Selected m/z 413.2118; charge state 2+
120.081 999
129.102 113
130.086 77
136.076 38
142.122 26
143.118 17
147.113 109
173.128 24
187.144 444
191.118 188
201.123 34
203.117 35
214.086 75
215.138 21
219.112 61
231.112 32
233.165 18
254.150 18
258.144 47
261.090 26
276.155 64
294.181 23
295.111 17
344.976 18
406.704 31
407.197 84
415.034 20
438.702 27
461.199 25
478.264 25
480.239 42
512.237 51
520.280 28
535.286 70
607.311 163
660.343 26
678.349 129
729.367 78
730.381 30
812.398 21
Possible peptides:
1. FASLMEK: 99%
Mods: none | Molecular formula: C37H60N8O11S | Mass error: -1.4 ppm | Share of listed intensity explained: 64% | Bonds covered: 6 of 6 | Organism: Dicentrarchus labrax | Precursor neutral mass: 824.409 Da | Order not shown by the fragments: none
Fragment assignments: 120.081 immonium F, 191.118 a2, 607.311 y5, 678.349 y6, 129.102 y1-H2O, 147.113 y1, 407.197 y3, 130.086 y1-NH3, 276.155 y2, 219.112 b2, 258.144 y2-H2O, 201.123 internal-SL, 520.280 y4, 261.090 internal-ME, 660.343 y6-H2O, 173.128 internal-SL-CO

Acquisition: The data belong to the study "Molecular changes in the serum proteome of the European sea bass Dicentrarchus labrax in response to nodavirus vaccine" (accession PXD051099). The origin of the sample is Dicentrarchus labrax. Conditions of this sample: material: blood serum. Protease for the digest: trypsin. The instrument was Orbitrap Exploris 480.